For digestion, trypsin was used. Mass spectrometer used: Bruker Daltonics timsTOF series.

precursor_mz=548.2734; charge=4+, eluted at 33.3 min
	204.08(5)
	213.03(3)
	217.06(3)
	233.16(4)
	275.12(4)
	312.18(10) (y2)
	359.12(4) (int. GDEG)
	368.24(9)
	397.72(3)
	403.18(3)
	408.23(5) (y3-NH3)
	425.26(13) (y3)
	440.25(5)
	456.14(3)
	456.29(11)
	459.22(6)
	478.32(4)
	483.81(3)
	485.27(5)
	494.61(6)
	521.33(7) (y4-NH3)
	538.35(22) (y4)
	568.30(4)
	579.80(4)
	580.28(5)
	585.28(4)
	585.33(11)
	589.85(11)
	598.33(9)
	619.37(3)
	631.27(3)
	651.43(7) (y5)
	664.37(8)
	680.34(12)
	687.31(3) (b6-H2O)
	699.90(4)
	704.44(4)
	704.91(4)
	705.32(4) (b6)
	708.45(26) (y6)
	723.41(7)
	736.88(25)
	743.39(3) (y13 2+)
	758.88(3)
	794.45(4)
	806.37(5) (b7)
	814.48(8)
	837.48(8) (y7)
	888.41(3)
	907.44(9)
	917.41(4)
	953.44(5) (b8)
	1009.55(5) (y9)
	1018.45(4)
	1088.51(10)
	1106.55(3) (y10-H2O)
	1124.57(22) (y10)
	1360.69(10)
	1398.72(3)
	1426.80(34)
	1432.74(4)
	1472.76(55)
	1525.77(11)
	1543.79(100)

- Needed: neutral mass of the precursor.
  Take the m/z, subtract 1.00728, multiply what remains by 4, and you get 2189.064 Da.

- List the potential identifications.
  SC[Carbamidomethyl]ESKITFIDGDEGILLHR [99%]

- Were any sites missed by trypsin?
  1 found, after K5.

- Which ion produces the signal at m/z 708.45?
  What appears at m/z 708.45 is y6, namely the last 6 residues (GILLHR), charge 1+.

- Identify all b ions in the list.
  b6, b7 and b8.